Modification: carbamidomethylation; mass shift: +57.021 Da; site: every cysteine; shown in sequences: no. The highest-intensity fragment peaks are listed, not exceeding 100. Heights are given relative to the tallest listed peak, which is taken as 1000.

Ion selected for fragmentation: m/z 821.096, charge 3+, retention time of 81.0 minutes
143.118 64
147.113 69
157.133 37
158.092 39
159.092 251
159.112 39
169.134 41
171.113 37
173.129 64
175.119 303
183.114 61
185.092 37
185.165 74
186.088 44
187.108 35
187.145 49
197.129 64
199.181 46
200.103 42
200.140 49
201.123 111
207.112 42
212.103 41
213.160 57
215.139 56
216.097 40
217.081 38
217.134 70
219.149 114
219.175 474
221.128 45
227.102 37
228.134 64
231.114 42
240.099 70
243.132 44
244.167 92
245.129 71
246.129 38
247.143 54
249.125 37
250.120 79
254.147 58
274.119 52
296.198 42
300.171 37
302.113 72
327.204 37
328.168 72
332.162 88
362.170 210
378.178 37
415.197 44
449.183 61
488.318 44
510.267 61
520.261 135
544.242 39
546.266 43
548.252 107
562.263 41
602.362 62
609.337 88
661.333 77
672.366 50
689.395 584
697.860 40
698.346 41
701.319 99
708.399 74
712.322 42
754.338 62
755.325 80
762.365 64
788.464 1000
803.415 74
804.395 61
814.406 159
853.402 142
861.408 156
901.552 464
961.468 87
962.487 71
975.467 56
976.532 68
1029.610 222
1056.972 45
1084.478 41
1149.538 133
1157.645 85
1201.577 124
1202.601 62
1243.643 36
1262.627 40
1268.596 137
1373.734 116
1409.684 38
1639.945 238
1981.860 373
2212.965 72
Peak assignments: 175.12 y1, 488.32 y4, 602.36 y5, 689.40 y6, 788.46 y7, 901.55 y8, 1029.61 y9, 1157.65 y10, 1373.73 y12, 247.14 b2, 362.17 b3, 548.25 b4, 661.33 b5, 861.41 b7, 975.47 b8, 158.09 y1-17, 672.37 y6-17, 219.15 a2, 159.11 internal VS-28, 173.13 internal LS-28, 183.11 internal LS-18, 185.17 internal IV-28, 186.09 internal AN, 187.11 internal VS, 187.15 internal TL-28, 197.13 internal TL-18, 200.14 internal NL-28, 201.12 internal LS, 213.16 internal IV, 215.14 internal TL, 216.10 internal NT, 217.08 internal SE, 228.13 internal NL, 243.13 internal IE, 274.12 internal DW-28, 300.17 internal WI, 302.11 internal DW, 415.20 internal DWI, 449.18 internal FDW, 544.24 internal DWIE, 562.26 internal FDWI, 159.09 imm(W)
Best candidate: VFDWIEANLSEQQIVSNTLVR
Estimated probability: 0.99
Elemental formula: C110H173N29O35 | Explained intensity: 53% | Source protein: Eukaryotic translation initiation factor 4 gamma 1 (EIF4G1, Q04637) | Residues: 1460-1480 | Protein's organism: Homo sapiens | Stretches of unproven order: V1-F2, E6-A7, S10-E11, T18-V20

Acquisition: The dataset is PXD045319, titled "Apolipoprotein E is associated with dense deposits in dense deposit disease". The sample originates from Homo sapiens. Sample conditions: material: laser-microdissected glomeruli (FFPE kidney biopsy); clinical group: dense deposit disease. The peptides come from proteins digested with trypsin.